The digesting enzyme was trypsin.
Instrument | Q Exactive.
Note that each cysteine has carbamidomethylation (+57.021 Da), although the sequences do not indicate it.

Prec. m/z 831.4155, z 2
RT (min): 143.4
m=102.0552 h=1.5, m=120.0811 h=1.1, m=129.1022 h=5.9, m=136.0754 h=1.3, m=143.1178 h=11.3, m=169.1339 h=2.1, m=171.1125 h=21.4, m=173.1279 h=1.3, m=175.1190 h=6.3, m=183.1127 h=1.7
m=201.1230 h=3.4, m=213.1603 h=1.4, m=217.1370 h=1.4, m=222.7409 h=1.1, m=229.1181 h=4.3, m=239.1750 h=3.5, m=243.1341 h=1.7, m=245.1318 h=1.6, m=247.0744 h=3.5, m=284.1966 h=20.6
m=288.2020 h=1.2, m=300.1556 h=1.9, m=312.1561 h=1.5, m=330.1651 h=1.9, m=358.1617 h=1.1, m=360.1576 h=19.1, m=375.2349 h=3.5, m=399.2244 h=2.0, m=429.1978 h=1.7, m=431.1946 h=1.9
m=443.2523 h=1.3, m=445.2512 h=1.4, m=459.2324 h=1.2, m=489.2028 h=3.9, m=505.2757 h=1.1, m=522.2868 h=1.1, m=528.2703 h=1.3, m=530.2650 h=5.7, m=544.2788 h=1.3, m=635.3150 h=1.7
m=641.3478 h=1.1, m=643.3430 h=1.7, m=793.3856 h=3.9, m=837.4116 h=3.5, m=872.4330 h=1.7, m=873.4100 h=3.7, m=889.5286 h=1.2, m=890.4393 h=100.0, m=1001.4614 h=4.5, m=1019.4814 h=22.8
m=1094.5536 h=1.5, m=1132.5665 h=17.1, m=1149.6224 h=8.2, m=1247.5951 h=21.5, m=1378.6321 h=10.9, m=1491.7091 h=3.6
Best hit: no reliable match
Neutral mass: 1660.816 Da